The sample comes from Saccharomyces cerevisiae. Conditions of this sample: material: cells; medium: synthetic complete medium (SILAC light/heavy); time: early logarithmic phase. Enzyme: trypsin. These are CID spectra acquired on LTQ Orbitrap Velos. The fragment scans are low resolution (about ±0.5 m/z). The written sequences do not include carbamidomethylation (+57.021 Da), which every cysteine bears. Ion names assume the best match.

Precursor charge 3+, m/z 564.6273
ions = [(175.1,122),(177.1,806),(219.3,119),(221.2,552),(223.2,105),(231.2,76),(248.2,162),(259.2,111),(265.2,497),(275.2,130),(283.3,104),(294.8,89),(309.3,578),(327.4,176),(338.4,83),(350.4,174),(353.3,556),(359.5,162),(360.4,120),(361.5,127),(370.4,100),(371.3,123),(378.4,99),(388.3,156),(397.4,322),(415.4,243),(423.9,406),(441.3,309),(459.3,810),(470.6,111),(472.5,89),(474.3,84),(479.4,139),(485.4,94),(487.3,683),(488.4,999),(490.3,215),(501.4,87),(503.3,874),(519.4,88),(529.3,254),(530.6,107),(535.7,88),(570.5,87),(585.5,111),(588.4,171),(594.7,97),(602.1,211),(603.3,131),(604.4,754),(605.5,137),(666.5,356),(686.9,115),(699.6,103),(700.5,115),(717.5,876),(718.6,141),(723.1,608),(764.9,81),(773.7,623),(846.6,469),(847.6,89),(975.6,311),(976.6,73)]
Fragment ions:
248.2 → y_2 +TK
361.5 → y_3 +L
490.3 → y_4 +E
604.4 → y_5 +N
717.5 → y_6 +L
519.4 → y_13³⁺
275.2 → b_2 +HH
388.3 → b_3 +L
487.3 → b_4 +V
588.4 → b_5 +T
294.8 → b_5²⁺
602.1 → b_10²⁺
666.5 → b_11²⁺ +E
723.1 → b_12²⁺ +L
773.7 → b_13²⁺ +T
231.2 → y_2-NH3
370.4 → b_3-H2O
570.5 → b_5-H2O
359.5 → b_6²⁺ or y_6²⁺
423.9 → y_7²⁺ or b_7²⁺
479.4 → b_8-H2O²⁺ or y_8-H2O²⁺
488.4 → y_8²⁺ or b_8²⁺
846.6 → y_7 or b_7
975.6 → y_8 or b_8
605.5 → y_5 isotope
718.6 → y_6 isotope
Possible sequences:
- HHLVTEEELNELTK (99%)
Modifications: none
Elemental formula: C73H118N20O26
Precursor mass error: +4.4 ppm
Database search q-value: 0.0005
Protein: Probable serine/threonine-protein kinase RTK1 (RTK1, Q12100)
Residues: 599-612
Precursor neutral mass: 1690.860 Da
Stretches of unproven order: none